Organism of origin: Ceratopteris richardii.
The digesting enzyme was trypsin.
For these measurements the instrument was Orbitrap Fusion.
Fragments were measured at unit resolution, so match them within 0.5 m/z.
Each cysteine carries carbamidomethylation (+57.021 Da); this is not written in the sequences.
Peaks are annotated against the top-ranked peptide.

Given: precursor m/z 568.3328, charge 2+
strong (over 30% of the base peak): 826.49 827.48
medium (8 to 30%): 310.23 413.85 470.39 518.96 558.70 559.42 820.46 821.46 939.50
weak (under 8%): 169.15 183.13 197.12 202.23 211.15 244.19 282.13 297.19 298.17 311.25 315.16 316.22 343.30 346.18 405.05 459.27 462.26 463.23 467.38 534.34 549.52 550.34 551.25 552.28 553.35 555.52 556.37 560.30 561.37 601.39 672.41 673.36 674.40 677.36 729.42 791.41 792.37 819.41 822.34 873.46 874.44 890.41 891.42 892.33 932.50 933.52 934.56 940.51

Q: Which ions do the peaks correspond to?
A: {"459.27": "y4", "672.41": "y6", "729.42": "y7", "826.49": "y8", "413.85": "y8^2", "939.50": "y9", "470.39": "y9^2", "518.96": "y10^2", "197.12": "b2", "310.23": "b3", "561.37": "b6-NH3", "550.34": "a6", "933.52": "a10", "559.42": "p-H2O^2", "827.48": "y8+i", "940.51": "y9+i"}

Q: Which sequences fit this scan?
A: VPIPGNVLNGR 0.99